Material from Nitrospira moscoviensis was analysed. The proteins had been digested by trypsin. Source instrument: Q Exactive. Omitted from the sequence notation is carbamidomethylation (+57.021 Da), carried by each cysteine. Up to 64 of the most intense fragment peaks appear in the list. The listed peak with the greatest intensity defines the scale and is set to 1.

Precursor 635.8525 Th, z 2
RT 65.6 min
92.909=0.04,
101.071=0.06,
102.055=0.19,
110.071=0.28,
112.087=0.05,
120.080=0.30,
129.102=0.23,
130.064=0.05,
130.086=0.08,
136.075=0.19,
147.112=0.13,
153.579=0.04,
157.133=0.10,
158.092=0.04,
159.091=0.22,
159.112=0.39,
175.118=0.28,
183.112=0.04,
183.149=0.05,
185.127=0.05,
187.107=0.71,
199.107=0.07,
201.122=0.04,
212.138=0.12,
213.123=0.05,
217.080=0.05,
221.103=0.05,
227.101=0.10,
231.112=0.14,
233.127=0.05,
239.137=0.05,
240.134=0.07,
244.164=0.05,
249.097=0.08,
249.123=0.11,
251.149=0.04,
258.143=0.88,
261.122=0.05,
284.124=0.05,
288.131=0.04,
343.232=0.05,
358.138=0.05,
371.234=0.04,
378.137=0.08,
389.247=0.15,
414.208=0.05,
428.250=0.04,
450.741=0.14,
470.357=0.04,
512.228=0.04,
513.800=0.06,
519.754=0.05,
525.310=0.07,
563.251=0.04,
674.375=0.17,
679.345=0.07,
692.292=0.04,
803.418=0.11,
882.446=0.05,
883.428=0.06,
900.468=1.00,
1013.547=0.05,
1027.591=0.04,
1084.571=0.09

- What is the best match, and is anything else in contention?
  SVALPEGLDTLR
Certainty: very strong, 99%

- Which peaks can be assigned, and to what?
  175.118 = y1; 389.247 = y3; 674.375 = y6; 803.418 = y7; 900.468 = y8; 450.741 = y8++; 1013.547 = y9; 1084.571 = y10; 187.107 = b2; 258.143 = b3; 371.234 = b4; 882.446 = b9; 158.092 = y1-NH3; 883.428 = y8-NH3; 240.134 = b3-H2O; 159.112 = a2; 343.232 = a4; 157.133 = internal AL-CO; 185.127 = internal AL; 199.107 = internal PE-CO; 217.080 = internal DT; 227.101 = internal PE; 284.124 = internal PEG; 512.228 = internal PEGLD; 102.055 = immonium E; 112.087 = immonium R-NH3

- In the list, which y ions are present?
  y1, y3, y6, y7, y8, y9 and y10.

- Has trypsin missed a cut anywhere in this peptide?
  None were missed.

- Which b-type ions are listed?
  b2, b3, b4 and b9.